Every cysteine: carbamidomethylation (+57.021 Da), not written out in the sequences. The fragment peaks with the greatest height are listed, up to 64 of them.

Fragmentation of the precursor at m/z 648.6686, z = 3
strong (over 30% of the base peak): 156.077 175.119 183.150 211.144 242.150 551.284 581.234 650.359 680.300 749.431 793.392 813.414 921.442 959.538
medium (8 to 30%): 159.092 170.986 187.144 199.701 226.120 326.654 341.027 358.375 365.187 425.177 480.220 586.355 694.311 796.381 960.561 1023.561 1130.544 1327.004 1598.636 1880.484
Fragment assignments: y3 +M(ox)AK = 365.187, y5 +SV = 551.284, y6 +V = 650.359, y7 +Y = 813.414, y9 +PL = 1023.561, b5 = 581.234, b6 +V = 680.300, b7 +L = 793.392, b8 +Q = 921.442, y6-CH4SO = 586.355, y7-NH3 = 796.381, internal PL-CO = 183.150, internal PL = 211.144, internal QP = 226.120, internal LQ = 242.150, internal DHQV = 480.220
Candidate peptides:
#1 AEDHQVLQPLYVSVM(ox)AK: 99%
Theoretical neutral mass: 1942.9822 Da; Mass error: +0.9 ppm; Bond coverage: 8 of 16; Source protein: ABC-type transporter, periplasmic component: HAAT family (Rmet_0920, Q1LPX0); Location: 360-376; Precursor neutral mass: 1942.984 Da; Stretches of unproven order: A1-Q5, P9-L10, S13-V14, M15-K17

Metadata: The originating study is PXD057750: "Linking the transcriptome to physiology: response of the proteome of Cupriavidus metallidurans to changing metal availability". In terms of species, the sample is from Cupriavidus metallidurans CH34. Protease used: trypsin. Spectra from Orbitrap Exploris 480, fragmentation method HCD.